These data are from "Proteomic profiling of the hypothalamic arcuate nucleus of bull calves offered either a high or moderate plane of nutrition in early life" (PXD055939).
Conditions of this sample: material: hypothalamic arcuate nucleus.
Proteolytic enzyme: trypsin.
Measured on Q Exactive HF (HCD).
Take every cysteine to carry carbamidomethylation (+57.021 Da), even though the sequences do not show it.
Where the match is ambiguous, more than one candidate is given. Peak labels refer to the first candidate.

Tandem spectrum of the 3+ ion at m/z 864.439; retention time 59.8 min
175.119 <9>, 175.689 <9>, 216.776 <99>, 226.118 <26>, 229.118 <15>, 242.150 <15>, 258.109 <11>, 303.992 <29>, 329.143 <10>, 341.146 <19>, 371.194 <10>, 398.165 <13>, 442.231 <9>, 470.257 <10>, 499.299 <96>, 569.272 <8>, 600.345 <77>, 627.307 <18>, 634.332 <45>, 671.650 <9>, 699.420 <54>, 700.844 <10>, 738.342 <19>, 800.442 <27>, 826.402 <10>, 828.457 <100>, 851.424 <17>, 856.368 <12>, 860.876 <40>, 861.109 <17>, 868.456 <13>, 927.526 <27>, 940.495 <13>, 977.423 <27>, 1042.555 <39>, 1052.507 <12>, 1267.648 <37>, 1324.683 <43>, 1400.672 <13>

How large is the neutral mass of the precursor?
2590.295 Da, found by subtracting 1.00728 from the m/z and multiplying the difference by 3.

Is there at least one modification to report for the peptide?
No, there is none to report.

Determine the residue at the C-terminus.
R = arginine.

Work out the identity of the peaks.
y1+ at 175.12, y4+ at 499.30, y5+ at 600.35, y6+ at 699.42, y7+ at 828.46, y8+ at 927.53, y9+ at 1042.56, y11++ at 634.33, y12+ at 1324.68, b2+ at 242.15, b3+ at 371.19, b4+ at 442.23, b6+ at 627.31, b8+ at 868.46, b12+ at 1267.65, b7-NH3+ at 738.34, b8-NH3+ at 851.42, internal PQ at 226.12, internal VE at 229.12, internal QE at 258.11, internal QEA at 329.14, internal PQD at 341.15, internal GPQD at 398.17

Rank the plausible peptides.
{"LQEANAQLAEQAGPQDVEVTPVQR": 0.99}

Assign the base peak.
It is y7+ at m/z 828.457: the last 7 residues (EVTPVQR), charge 1+.